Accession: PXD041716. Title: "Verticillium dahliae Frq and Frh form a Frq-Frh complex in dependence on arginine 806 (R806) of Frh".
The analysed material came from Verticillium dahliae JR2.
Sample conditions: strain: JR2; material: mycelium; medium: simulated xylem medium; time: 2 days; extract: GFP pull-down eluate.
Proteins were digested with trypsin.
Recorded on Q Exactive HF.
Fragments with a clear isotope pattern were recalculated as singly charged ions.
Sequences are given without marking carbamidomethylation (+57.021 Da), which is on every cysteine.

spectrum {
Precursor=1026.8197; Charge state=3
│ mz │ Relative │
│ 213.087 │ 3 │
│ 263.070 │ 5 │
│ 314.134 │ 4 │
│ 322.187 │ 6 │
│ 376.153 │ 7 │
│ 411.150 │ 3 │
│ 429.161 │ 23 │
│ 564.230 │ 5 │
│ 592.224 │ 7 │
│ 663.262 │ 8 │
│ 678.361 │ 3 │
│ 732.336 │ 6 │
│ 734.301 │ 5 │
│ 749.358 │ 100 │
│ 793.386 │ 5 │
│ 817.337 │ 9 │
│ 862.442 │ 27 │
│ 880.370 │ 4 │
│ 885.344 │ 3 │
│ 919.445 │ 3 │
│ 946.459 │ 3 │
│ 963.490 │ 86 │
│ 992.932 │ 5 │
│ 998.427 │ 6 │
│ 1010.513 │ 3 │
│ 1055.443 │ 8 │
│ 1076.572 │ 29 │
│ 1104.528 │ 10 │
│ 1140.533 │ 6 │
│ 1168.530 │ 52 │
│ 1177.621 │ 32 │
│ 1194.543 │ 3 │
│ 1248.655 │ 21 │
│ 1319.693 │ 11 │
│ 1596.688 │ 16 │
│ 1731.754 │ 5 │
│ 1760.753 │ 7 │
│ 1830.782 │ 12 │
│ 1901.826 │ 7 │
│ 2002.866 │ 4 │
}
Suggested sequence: M[+15.9949]DIDQEHLGIPDTDYAATITLPSNEFR (prob. 99%)
Elemental formula: C133H204N34O48S
Theoretical neutral mass: 3077.4288 Da
Bond coverage: 15 of 26
Observed mass: 3077.437 Da
Residues whose order the peaks leave open: M1-D2, D4-H7, P11-D14, P22-E25, F26-R27
Annotation: y6 (749.358); y8 (963.490); b10 (1168.530); y10 (1177.621); y9 (1076.572); y7 (862.442); int PDTD (429.161); y11 (1248.655); b14 (1596.688); b16 (1830.782); y12 (1319.693); b10-CH4SO (1104.528); b9 (1055.443); int PDTDYA (663.262); b17 (1901.826); int PDTDY (592.224); b3 (376.153); b8 (998.427); a10 (1140.533); y6-NH3 (732.336); y2 (322.187); b18-H2O++ (992.932); b2 (263.070); b15++ (880.370); int PDT (314.134); b18 (2002.866); b7 (885.344); int PD (213.087); y8-NH3 (946.459)